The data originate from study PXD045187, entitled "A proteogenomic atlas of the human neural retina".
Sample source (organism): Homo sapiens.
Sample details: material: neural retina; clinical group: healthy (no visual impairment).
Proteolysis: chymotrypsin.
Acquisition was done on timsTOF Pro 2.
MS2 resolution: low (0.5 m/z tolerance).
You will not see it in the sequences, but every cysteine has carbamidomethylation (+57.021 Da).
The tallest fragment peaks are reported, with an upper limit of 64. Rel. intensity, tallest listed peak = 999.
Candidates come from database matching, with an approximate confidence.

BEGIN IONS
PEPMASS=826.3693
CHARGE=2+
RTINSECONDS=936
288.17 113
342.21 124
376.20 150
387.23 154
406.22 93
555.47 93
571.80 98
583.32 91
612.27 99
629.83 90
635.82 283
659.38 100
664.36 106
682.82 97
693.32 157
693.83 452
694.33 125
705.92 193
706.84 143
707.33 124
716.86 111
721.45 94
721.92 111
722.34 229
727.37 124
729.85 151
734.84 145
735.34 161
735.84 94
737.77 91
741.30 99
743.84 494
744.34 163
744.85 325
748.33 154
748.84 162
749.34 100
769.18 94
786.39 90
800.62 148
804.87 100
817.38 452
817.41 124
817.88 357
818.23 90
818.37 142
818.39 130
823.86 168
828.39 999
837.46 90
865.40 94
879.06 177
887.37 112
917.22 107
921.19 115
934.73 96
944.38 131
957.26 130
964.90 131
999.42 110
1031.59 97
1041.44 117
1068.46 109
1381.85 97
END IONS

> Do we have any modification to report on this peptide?
Negative.

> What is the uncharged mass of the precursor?
Take the m/z, subtract 1.00728, multiply what remains by 2, and you get 1650.724 Da.

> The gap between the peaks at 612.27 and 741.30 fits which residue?
Peak-to-peak difference 129.03; matches glutamate (E), residue mass 129.04.

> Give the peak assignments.
612.27 y(5)+, 741.30 y(6)+, 1041.44 y(9)+, 682.82 y(12)++, 748.33 y(13)++, 288.17 b(3)+, 387.23 b(4)+, 743.84 b(14)++, 837.46 b(8)-NH3+, 583.32 a(6)+, 817.38 precursor-H2O++

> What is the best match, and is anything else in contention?
GVMVSHRSGETEDTF
Assignment confidence: confident
Competing matches: n/a

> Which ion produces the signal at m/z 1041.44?
At m/z 1041.44 the ion is y(9)+, which denotes the last 9 residues (RSGETEDTF), charge 1+.